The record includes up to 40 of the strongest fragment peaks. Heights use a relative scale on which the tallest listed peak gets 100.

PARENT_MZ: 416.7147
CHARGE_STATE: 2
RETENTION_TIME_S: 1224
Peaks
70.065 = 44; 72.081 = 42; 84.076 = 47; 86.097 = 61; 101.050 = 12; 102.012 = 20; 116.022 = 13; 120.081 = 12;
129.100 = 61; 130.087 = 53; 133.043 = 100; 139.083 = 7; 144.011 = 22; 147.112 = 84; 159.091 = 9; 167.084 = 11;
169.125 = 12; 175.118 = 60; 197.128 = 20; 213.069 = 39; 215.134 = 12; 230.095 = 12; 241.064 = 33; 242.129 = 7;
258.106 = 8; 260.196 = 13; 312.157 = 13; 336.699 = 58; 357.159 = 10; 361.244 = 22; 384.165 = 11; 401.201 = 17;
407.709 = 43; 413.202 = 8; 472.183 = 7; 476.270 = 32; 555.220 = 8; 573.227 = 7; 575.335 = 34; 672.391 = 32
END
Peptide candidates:
#1 C(+57.02)PVDTLK | 99%
Modifications: carbamidomethylation on C1; Chemical formula: C35H61N9O12S; Monoisotopic mass: 831.4160 Da; Share of listed intensity explained: 68%; Observed mass: 831.415 Da; Order not fixed by the main ion series: none
Annotated peaks: y1+ = 147.112, y2+ = 260.196, y3+ = 361.244, y4+ = 476.270, y5+ = 575.335, y6+ = 672.391, y6++ = 336.699, b3+ = 357.159, b4+ = 472.183, b5+ = 573.227, y1-H2O+ = 129.100, y1-NH3+ = 130.087, b5-H2O+ = 555.220, a1+ = 133.043, a2+ = 230.095, p-H2O++ = 407.709, internal PV = 197.128, internal PVD = 312.157, internal PVDT = 413.202, Imm-P = 70.065, Imm-V = 72.081, Imm-L/I = 86.097

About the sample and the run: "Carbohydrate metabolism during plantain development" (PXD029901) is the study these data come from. Material from Musa AAB Group was analysed. Experimental condition: material: fruit pulp; extract: phenol extraction, ammonium acetate precipitation, tryptic digest. The digesting enzyme was trypsin. Measurements were performed with Q Exactive as the instrument.